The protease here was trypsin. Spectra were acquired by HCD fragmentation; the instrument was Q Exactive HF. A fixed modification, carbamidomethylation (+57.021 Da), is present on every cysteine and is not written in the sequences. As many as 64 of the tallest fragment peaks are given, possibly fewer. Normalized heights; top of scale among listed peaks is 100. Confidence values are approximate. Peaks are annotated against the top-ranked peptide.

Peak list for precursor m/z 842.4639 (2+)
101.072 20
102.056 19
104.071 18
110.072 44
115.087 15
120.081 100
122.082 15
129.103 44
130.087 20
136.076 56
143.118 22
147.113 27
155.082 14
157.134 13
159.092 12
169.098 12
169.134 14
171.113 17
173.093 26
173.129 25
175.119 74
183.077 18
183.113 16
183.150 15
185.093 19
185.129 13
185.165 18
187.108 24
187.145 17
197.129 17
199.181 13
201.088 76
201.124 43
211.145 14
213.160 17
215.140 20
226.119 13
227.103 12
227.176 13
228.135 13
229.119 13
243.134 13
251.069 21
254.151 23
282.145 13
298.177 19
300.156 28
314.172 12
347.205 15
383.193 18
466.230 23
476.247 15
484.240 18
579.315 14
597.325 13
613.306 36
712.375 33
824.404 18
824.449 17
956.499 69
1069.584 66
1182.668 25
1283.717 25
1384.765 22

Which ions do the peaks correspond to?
[(201.088, "b2"), (175.119, "y1"), (956.499, "y8"), (1069.584, "y9"), (110.072, "imm. H"), (201.124, "int. VT"), (613.306, "y5"), (712.375, "y6"), (300.156, "b3"), (173.093, "a2"), (1182.668, "y10"), (1283.717, "y11"), (173.129, "int. VT-CO"), (1384.765, "y12"), (143.118, "int. AV-CO"), (215.140, "int. TL"), (102.056, "a1"), (484.240, "b5-H2O"), (383.193, "b4-H2O"), (183.077, "b2-H2O"), (171.113, "int. AV"), (187.145, "int. TL-CO"), (197.129, "int. TL-H2O"), (183.113, "int. VT-H2O"), (347.205, "y3"), (476.247, "y4"), (597.325, "b6-H2O"), (199.181, "int. LL-CO"), (227.176, "int. LL"), (282.145, "b3-H2O")]

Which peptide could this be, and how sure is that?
{"EAVTTLLLMVHEATR": "99%"}

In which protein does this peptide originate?
rRNA N-glycosylase (A0A3B6N0S7, Triticum aestivum), residues 169 to 183; the same sequence is also encoded elsewhere (other genes: 7).